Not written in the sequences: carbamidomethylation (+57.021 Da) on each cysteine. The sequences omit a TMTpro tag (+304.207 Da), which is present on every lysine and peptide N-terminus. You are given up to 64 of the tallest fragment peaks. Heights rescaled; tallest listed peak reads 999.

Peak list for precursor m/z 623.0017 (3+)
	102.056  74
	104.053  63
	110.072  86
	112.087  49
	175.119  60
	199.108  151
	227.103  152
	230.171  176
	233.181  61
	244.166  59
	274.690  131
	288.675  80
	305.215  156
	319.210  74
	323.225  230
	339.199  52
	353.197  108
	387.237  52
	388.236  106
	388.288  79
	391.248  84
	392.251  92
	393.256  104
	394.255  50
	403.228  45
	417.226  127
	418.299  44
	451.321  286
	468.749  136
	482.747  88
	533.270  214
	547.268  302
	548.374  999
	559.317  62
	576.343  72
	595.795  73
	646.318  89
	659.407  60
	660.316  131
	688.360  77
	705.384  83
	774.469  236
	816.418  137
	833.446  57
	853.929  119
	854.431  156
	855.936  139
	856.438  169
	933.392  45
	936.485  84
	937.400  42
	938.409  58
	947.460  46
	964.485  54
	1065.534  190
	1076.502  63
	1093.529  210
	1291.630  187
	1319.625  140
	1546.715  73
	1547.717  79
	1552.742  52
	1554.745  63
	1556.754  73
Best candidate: RDEQMEPEPK
Conf.: 0.99
Modified residues: only the fixed ones; Monoisotopic mass: 1865.9802 Da; Mass error: +1.6 ppm; Backbone bonds with an ion: 8 of 9; Neutral mass: 1865.983 Da
Ions assigned: 548.374 y2 | 547.268 b6²⁺ | 451.321 y1 | 774.469 y4 | 1093.529 b6 | 1065.534 a6 | 1291.630 a8 | 305.215 intact tag | 227.103 internal EP | 199.108 internal EP-CO | 1319.625 b8 | 816.418 b4-NH3 | 660.316 b8²⁺ | 274.690 y2²⁺ | 417.226 b4²⁺ | 353.197 b3²⁺ | 482.747 b5²⁺ | 936.485 a5 | 705.384 b3 | 288.675 b2²⁺ | 688.360 b3-NH3 | 102.056 imm E | 595.795 b7²⁺ | 576.343 b2 | 104.053 imm M | 1076.502 b6-NH3 | 559.317 b2-NH3 | 659.407 y3-H2O | 833.446 b4 | 964.485 b5 | 112.087 imm R-NH3 | 947.460 b5-NH3

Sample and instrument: Sample conditions: organism: Homo sapiens; influenza A virus; strain: A549; material: cells; fraction: F14. Protease: trypsin. Fragmentation technique: HCD.